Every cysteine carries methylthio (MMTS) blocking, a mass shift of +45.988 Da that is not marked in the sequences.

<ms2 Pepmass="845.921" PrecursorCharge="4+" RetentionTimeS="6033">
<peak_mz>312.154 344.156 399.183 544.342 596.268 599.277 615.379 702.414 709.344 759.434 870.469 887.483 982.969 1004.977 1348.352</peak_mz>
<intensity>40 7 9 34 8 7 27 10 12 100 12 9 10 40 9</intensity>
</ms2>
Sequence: SLEEHLIEDDKTHNTFVPVDSSQGSAGAVVAK - fairly high, 90%
PTMs: none; Formula: C145H230N40O53; Intensity explained: 92%; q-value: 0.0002; Protein: Clathrin coat assembly protein AP180A (YAP1801, P38856); Protein's organism: Saccharomyces cerevisiae; Observed mass: 3379.655 Da
Peak identities:
759.434 y9
1004.977 b17 2+
312.154 b3-H2O
544.342 y6
615.379 y7
870.469 y10-NH3
709.344 b6
702.414 y8
887.483 y10
399.183 internal PVDS
596.268 b5
344.156 internal QGSA

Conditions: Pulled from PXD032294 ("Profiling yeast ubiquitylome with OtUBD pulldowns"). Origin (species): Saccharomyces cerevisiae. Recorded for this sample: material: whole cell lysate, affinity pulldown eluate; medium: YPD; time: mid-exponential phase. Proteolysis: trypsin. Instrument: Q Exactive.